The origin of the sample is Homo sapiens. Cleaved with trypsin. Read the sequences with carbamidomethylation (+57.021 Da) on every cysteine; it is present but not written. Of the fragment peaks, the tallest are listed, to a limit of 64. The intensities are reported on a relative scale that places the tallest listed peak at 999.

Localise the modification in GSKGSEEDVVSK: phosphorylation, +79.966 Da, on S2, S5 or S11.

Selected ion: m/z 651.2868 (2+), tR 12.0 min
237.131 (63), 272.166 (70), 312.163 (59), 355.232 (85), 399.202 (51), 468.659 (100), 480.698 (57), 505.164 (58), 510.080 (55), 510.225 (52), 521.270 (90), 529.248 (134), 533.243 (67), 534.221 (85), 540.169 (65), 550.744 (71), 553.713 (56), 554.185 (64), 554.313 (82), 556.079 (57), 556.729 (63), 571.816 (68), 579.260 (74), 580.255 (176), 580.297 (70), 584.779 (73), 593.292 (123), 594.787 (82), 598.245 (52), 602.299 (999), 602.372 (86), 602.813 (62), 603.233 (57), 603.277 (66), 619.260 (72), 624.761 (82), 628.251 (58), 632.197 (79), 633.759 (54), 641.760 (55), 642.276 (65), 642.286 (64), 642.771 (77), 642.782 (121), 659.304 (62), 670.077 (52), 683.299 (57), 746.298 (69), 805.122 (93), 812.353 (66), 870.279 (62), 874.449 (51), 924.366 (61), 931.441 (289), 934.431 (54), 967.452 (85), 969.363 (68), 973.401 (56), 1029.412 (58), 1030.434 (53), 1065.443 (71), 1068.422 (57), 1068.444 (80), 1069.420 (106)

Site assignment: S5 (GSKGS(+79.97)EEDVVSK). y10^2+ at 579.260 and y9 at 1029.412 can be explained by S5 but not by S2. The ion evidence from b8 at 870.279, b9 at 969.363 and b10 at 1068.422 matches a modified S5 and not a modification on S11.

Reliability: high
Explained peaks: b4-H2O 312.163 | b5-H3PO4 399.202 | b11-H3PO4^2+ 529.248 | y10^2+ 579.260 | precursor-H3PO4^2+ 602.299 | precursor-H2O^2+ 642.276 | precursor-NH3^2+ 642.771 | b8 870.279 | y9-H3PO4 931.441 | b9 969.363 | y9 1029.412 | b10 1068.422